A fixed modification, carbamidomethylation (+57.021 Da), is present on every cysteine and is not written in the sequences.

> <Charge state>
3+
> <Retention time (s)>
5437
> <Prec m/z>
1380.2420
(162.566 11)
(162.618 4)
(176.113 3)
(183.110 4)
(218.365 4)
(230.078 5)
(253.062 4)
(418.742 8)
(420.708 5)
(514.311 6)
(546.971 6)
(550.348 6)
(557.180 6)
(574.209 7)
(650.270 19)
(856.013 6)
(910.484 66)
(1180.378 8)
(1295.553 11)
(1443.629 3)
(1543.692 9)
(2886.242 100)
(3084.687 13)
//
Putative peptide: NDQDTWDYTNPSLSGQDTDADGNWDSSQDPNANPNKR
ID confidence: 60%
Neutral mass: 4137.704 Da
Fragment annotation: y4 (514.311) | y8 (910.484) | y27 (2886.242) | y27++ (1443.629) | b2 (230.078) | b5 (574.209) | b5-NH3 (557.180)

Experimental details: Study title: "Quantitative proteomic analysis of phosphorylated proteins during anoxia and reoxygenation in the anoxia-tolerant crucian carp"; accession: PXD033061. The material is from Carassius carassius. Sample conditions: material: brain; extract: phosphopeptides (TiO2 enrichment). Protease: trypsin. Which instrument? Q Exactive.